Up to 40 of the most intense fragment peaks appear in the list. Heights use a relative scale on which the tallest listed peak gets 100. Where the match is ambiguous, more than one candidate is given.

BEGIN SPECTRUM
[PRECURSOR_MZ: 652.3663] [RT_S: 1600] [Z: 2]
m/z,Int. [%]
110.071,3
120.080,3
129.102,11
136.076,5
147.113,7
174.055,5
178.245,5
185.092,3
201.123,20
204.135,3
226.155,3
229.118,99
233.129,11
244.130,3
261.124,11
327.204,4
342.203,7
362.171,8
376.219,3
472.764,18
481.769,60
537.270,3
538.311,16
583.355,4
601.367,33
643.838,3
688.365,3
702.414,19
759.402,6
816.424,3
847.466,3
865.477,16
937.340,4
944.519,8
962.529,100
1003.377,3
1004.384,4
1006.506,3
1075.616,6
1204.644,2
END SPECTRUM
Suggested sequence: VEIPYTPKTAGK, 99%
Modified residues: none
Formula: C60H98N14O18
Precursor mass error: -0.2 ppm
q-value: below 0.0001
Neutral mass: 1302.718 Da
Order taken from the database: V1-E2, P7-K8, T9-A10
Fragment annotation:
147.11  y1
204.14  y2
376.22  y4
601.37  y6
702.41  y7
865.48  y8
962.53  y9
481.77  y9²⁺
1075.62  y10
538.31  y10²⁺
229.12  b2
342.20  b3
129.10  y1-H2O
583.36  y6-H2O
847.47  y8-H2O
944.52  y9-H2O
472.76  y9-H2O²⁺
201.12  a2
226.16  int(PK)
233.13  int(PY-CO)
261.12  int(PY)
327.20  int(TPK)
362.17  int(PYT)
688.37  int(PYTPKT)
136.08  imm Y

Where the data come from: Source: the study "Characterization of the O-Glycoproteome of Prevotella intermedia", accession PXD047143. This sample is of Prevotella intermedia ATCC 25611 = DSM 20706 origin. Sample conditions: strain: ATCC 25611. The protein sample was treated with trypsin for digestion. The mass spectrometer used for acquisition was Orbitrap Fusion Lumos.